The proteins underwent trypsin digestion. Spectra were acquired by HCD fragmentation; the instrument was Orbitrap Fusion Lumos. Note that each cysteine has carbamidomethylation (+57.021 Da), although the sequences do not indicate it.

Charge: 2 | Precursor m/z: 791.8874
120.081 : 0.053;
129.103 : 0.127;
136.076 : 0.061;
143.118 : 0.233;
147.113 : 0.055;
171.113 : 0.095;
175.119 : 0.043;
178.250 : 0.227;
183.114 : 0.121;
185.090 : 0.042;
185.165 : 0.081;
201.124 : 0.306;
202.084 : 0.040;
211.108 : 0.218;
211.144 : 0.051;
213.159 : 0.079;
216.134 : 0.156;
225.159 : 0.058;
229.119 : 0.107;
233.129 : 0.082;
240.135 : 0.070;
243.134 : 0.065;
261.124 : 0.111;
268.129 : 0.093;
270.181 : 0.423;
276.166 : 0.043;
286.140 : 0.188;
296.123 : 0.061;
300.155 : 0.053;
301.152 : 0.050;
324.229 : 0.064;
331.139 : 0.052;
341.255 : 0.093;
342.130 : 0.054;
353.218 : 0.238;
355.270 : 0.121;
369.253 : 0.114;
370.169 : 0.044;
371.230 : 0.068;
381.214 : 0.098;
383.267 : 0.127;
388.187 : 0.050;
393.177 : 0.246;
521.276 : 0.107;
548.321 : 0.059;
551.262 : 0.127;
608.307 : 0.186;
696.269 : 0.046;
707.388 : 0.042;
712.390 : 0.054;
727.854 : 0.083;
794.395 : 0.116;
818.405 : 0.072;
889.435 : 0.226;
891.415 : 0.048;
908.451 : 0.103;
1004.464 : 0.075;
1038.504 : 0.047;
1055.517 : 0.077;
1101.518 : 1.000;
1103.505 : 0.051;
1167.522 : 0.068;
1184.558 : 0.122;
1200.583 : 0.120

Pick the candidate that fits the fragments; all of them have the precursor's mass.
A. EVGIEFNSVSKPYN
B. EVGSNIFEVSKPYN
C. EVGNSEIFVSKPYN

It's A: EVGIEFNSVSKPYN.

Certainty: 0.99
Explained peaks: F immonium = 120.081, Y immonium = 136.076, a_2 = 201.124, b_2-H2O = 211.108, b_2 = 229.119, b_3-H2O = 268.129, VGI internal = 270.181, b_3 = 286.140, y_2 = 296.123, GIE internal = 300.155, NSV internal = 301.152, b_4-H2O = 381.214, y_3 = 393.177, y_4 = 521.276, y_5 = 608.307, y_7 = 794.395, y_8-NH3 = 891.415, y_8 = 908.451, y_9-NH3 = 1038.504, y_9 = 1055.517, y_10-NH3 = 1167.522, y_10 = 1184.558